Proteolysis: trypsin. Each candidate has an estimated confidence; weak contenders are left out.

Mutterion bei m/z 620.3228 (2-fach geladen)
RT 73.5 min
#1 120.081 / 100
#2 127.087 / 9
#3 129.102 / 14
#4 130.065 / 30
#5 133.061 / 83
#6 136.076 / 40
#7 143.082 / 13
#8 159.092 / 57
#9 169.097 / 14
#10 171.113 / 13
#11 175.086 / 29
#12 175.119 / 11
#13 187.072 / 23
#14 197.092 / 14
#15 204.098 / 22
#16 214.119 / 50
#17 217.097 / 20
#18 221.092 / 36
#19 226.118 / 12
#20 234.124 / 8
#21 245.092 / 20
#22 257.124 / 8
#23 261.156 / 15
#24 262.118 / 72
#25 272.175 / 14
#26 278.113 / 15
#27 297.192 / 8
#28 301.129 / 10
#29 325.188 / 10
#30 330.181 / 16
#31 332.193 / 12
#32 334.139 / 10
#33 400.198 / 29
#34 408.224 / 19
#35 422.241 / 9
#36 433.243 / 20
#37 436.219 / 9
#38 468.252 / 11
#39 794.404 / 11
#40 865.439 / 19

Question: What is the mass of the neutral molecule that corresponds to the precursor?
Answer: By the relation M = (m/z − 1.00728) × 2, M is 1238.631 Da.

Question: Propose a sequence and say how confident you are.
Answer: FNIADFVTANK
Match probability: 99%

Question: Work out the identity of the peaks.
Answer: immonium F (120.081) | y1-H2O (129.102) | a2 (234.124) | b2-NH3 (245.092) | y2 (261.156) | b2 (262.118) | y3 (332.193) | internal ADF (334.139) | y4 (433.243) | y7 (794.404) | y8 (865.439)